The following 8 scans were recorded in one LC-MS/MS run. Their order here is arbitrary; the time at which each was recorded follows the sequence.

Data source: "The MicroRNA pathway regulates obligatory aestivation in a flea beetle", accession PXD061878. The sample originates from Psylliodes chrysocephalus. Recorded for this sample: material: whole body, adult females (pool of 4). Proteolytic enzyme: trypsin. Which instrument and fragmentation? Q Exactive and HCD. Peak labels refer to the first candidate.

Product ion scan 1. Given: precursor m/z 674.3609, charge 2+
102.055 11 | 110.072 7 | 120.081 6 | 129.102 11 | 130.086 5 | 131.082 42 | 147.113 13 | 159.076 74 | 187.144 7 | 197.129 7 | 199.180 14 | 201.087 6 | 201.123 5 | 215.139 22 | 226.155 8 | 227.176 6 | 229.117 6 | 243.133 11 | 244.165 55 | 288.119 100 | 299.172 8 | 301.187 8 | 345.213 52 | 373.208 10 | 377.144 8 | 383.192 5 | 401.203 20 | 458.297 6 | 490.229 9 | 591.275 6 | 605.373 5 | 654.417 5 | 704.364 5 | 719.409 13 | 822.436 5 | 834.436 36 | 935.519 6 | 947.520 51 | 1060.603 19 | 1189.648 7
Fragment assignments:
- y1, 147.113
- y2, 244.165
- y3, 345.213
- y4, 458.297
- y6, 719.409
- y7, 834.436
- y8, 947.520
- y9, 1060.603
- y10, 1189.648
- b2, 159.076
- b3, 288.119
- b4, 401.203
- y1-H2O, 129.102
- y1-NH3, 130.086
- y2-H2O, 226.155
- b4-H2O, 383.192
- a2, 131.082
- a4, 373.208
- int. IT-CO, 187.144
- int. IT-H2O, 197.129
- int. IL-CO, 199.180
- int. AE, 201.087
- int. LD-CO, 201.123
- int. IT, 215.139
- int. IL, 227.176
- int. LD, 229.117
- int. EI, 243.133
- int. DNF, 377.144
- int. LDNF, 490.229
- immonium E, 102.055
- immonium F, 120.081
Sequence: SAEILDNFITPK
Confidence: 99%
Eluted at 56.5 min

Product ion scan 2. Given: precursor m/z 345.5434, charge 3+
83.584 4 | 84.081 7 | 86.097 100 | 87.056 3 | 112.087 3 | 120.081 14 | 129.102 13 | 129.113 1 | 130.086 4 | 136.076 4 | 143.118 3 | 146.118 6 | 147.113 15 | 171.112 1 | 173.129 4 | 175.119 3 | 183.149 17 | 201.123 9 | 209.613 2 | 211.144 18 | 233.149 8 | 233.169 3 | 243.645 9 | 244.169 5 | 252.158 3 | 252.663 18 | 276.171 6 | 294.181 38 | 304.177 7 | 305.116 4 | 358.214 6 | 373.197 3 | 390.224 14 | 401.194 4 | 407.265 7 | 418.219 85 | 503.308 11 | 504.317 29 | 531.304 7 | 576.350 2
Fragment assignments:
- y1, 147.113
- y2, 294.181
- y3, 407.265
- y4, 504.317
- y4(2+), 252.663
- b2, 304.177
- b3, 418.219
- b3(2+), 209.613
- b4, 531.304
- y1-H2O, 129.102
- y1-NH3, 130.086
- y2-H2O, 276.171
- b3-NH3, 401.194
- a1, 129.113
- a3, 390.224
- a4, 503.308
- int. IP-CO, 183.149
- int. IP, 211.144
- int. PIF, 358.214
- immonium K-NH3, 84.081
- immonium L/I, 86.097
- immonium N, 87.056
- immonium R-NH3, 112.087
- immonium F, 120.081
Sequence: RFNIPIFK
Confidence: 99%
Eluted at 39.4 min

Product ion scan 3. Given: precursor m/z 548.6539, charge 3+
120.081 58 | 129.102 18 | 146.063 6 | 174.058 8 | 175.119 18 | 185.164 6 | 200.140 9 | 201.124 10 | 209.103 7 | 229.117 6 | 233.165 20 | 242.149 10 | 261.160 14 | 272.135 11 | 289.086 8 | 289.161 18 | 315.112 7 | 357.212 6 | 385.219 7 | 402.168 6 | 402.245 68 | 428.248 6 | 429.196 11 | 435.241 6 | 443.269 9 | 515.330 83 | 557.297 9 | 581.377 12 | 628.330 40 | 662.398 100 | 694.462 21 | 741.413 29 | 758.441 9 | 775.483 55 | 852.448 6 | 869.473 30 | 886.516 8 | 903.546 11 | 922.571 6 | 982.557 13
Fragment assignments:
- y1, 175.119
- y2, 289.161
- y3, 402.245
- y4, 515.330
- y5, 662.398
- y6, 775.483
- y7, 903.546
- b2, 200.140
- b4, 428.248
- b5, 557.297
- b6, 628.330
- b7, 741.413
- b8, 869.473
- b8(2+), 435.241
- b9, 982.557
- y2-NH3, 272.135
- y3-NH3, 385.219
- y7-NH3, 886.516
- b8-NH3, 852.448
- int. LD-CO, 201.124
- int. LD, 229.117
- int. LF-CO, 233.165
- int. LQ, 242.149
- int. LF, 261.160
- int. KLD, 357.212
- int. LDEA, 429.196
- immonium F, 120.081
Sequence: AKLDEALQLFLLNR
Confidence: 98%
Eluted at 70.7 min

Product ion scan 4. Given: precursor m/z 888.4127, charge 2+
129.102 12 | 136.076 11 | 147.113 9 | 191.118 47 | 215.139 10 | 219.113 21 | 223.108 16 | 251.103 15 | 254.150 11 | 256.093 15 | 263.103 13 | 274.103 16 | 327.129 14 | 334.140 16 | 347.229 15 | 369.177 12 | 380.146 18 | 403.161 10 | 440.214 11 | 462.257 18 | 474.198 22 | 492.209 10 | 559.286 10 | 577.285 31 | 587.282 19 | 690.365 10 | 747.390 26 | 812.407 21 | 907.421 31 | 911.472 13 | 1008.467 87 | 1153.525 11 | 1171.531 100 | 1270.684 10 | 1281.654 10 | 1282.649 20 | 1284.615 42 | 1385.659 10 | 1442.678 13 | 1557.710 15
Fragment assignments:
- y1, 147.113
- y3, 347.229
- y4, 462.257
- y5, 577.285
- y6, 690.365
- y7, 747.390
- y8, 907.421
- y9, 1008.467
- y10, 1171.531
- y11, 1284.615
- y12, 1385.659
- y13, 1442.678
- y14, 1557.710
- b2, 219.113
- b3, 334.140
- b5, 492.209
- y1-H2O, 129.102
- y10-H2O, 1153.525
- b5-H2O, 474.198
- b6-H2O, 587.282
- a2, 191.118
- int. TL, 215.139
- int. DGT-H2O, 256.093
- int. FD, 263.103
- int. DGT, 274.103
- immonium Y, 136.076
Sequence: AFDGTLYTC(cam)GIDDSLK
Confidence: 99%
Eluted at 56.2 min

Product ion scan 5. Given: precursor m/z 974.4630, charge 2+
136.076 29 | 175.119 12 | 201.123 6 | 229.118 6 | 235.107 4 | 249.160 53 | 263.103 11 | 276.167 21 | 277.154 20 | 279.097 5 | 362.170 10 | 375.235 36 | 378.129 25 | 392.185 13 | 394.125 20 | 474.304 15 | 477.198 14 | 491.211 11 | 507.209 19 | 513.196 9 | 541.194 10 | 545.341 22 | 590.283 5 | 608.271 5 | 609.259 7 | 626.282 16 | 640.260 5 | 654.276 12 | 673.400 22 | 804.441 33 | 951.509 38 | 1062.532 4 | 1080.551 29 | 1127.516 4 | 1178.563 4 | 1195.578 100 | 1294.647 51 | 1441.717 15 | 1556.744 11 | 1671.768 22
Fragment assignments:
- y1, 175.119
- y2, 276.167
- y3, 375.235
- y4, 474.304
- y5, 545.341
- y6, 673.400
- y7, 804.441
- y8, 951.509
- y9, 1080.551
- y10, 1195.578
- y11, 1294.647
- y12, 1441.717
- y13, 1556.744
- y14, 1671.768
- b2, 277.154
- b3, 392.185
- b4, 507.209
- b5, 654.276
- y9-H2O, 1062.532
- a2, 249.160
- a5, 626.282
- int. VT, 201.123
- int. DF-CO, 235.107
- int. DF, 263.103
- int. YD, 279.097
- int. DFV, 362.170
- int. DDF, 378.129
- int. YDD, 394.125
- int. DDFV, 477.198
- int. FVDE, 491.211
- int. YDDF, 541.194
- immonium Y, 136.076
Sequence: LYDDFVDEFMQAVVTR
Confidence: 99%
Eluted at 89.6 min

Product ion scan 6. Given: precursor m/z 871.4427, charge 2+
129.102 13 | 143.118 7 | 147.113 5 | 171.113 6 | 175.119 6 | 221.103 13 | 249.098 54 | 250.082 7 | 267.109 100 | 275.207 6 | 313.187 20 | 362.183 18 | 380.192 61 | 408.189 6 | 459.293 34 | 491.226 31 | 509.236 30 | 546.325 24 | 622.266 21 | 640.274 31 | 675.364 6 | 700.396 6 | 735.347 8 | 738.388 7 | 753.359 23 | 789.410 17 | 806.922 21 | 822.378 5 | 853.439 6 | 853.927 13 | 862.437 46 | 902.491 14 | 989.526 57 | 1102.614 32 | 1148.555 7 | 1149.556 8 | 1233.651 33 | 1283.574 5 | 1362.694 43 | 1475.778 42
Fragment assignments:
- y1, 147.113
- y2, 275.207
- y4, 459.293
- y5, 546.325
- y6, 675.364
- y7, 789.410
- y8, 902.491
- y9, 989.526
- y10, 1102.614
- y11, 1233.651
- y12, 1362.694
- y13, 1475.778
- y13(2+), 738.388
- y14(2+), 806.922
- b2, 267.109
- b3, 380.192
- b4, 509.236
- b5, 640.274
- b6, 753.359
- y1-H2O, 129.102
- b2-H2O, 249.098
- b3-H2O, 362.183
- b4-H2O, 491.226
- b5-H2O, 622.266
- b6-H2O, 735.347
- b7-H2O, 822.378
- precursor-H2O(2+), 862.437
- int. PSK, 313.187
Sequence: EHLEMISLNESPSKK
Confidence: 99%
Eluted at 25.7 min

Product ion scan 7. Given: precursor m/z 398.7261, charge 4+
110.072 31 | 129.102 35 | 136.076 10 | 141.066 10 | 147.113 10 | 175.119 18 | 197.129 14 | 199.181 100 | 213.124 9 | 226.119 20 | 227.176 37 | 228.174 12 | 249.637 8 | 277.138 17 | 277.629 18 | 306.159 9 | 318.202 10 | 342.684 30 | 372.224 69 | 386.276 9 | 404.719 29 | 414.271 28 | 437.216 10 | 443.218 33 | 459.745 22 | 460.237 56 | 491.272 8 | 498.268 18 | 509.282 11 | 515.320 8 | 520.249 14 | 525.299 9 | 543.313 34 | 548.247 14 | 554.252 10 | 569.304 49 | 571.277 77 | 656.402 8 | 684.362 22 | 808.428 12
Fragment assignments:
- y1, 147.113
- y3, 372.224
- y4, 509.282
- y7, 808.428
- y7(2+), 404.719
- b2, 228.174
- b4, 414.271
- b5, 543.313
- b6, 656.402
- y1-H2O, 129.102
- y4-H2O, 491.272
- y8-H2O(2+), 459.745
- y8-NH3(2+), 460.237
- a4, 386.276
- a5, 515.320
- int. GELH, 437.216
- immonium H, 110.072
Sequence: KVSVELQGELHPQK
Confidence: 99%
Eluted at 21.5 min

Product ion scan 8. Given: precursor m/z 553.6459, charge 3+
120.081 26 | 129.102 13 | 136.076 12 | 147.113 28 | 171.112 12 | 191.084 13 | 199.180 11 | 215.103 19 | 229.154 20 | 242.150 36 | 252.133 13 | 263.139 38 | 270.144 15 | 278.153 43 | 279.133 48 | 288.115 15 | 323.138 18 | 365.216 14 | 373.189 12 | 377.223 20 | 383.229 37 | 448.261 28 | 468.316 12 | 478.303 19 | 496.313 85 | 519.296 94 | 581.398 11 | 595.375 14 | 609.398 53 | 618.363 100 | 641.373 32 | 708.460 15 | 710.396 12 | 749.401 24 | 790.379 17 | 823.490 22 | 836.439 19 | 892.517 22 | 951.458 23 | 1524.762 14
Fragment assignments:
- y1, 147.113
- y2, 278.153
- y3, 377.223
- y4, 448.261
- y5, 519.296
- y6, 618.363
- y7, 749.401
- y8, 836.439
- y9, 951.458
- b4, 383.229
- b5, 496.313
- b6, 609.398
- b7, 708.460
- b8, 823.490
- y1-H2O, 129.102
- b4-H2O, 365.216
- b5-H2O, 478.303
- b9-H2O, 892.517
- a5, 468.316
- a6, 581.398
- int. VA, 171.112
- int. VD, 215.103
- int. VAA, 242.150
- int. PAT-H2O, 252.133
- int. PAT, 270.144
- int. MVAA, 373.189
Sequence: IPATLIVDSMVAAVMK
Confidence: 99%
Eluted at 84.0 min